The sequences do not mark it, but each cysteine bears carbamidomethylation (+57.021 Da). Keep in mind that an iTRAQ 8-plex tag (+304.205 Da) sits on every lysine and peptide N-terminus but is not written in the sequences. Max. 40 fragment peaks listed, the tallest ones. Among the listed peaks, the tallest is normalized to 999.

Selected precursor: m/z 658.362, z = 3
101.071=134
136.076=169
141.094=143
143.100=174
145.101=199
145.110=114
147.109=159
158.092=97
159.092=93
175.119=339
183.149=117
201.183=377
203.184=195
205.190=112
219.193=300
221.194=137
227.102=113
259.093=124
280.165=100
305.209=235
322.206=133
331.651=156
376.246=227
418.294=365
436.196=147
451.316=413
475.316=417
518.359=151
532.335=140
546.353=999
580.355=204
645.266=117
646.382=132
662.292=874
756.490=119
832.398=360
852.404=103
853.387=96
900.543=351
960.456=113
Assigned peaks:
y1 +R	175.12
y3 +CT	436.20
y5 +PE	662.29
y5 2+	331.65
y7 +GL	832.40
y8 +Q	960.46
b1 +L	418.29
b2 +G	475.32
b3 +A	546.35
b5 +PL	756.49
b7 +SG	900.54
y1-NH3	158.09
y5-NH3	645.27
a3	518.36
int. PE	227.10
Q immonium	101.07
intact tag	305.21
Peptide call: LGAPLSGLQGLPECTR
Assignment confidence: 0.99
Could also be: -
Calculated mass: 1972.0719 Da
Explained intensity: 56%
Cleavages seen: 10 of 15
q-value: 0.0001
From protein: PDZ and LIM domain protein 4 (PDLIM4, P50479)
Location: 242-257
Species: Homo sapiens

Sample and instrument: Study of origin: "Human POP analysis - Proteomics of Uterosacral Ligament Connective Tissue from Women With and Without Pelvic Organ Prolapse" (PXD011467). Species sampled: Homo sapiens. Sample conditions: material: uterosacral ligament connective tissue. Digested with trypsin. Analysis was carried out on Q Exactive.